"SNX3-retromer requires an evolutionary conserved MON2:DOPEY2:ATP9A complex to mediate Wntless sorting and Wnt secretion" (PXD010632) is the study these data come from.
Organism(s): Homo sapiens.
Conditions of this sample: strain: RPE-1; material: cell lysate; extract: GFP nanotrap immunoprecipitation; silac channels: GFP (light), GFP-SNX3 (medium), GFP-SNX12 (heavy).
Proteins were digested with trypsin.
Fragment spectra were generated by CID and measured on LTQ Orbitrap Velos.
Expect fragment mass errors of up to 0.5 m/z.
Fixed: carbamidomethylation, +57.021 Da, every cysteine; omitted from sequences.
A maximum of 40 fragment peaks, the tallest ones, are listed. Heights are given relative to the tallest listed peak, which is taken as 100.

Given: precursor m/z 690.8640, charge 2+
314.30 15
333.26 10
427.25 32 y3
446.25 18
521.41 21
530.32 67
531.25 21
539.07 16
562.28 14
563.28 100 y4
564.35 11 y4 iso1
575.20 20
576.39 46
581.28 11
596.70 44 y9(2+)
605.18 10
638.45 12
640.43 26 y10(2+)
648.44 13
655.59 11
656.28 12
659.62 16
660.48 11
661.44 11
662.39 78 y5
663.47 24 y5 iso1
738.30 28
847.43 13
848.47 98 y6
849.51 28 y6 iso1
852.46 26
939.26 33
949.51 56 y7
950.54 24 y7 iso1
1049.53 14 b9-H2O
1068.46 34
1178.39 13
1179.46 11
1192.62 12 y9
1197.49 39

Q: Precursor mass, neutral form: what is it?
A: Subtract 1.00728 from the m/z and multiply the result by 2: 1379.713 Da.

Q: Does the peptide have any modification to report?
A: Yes. Mods: a heavy SILAC label on K8 and a heavy SILAC label on R11.

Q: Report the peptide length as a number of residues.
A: The peptide is 11 residues long.

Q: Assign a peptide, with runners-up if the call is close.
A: TSDQTWVK(+8.01)LER(+10.01) - almost certain

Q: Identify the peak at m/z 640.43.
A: The ion at m/z 640.43 is y10(2+), corresponding to the last 10 residues (SDQTWVKLER), charge 2+.

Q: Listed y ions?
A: y3, y4, y5, y6, y7, y9 and y10.

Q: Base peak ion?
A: At m/z 563.28: y4, corresponding to the last 4 residues (KLER), charge 1+.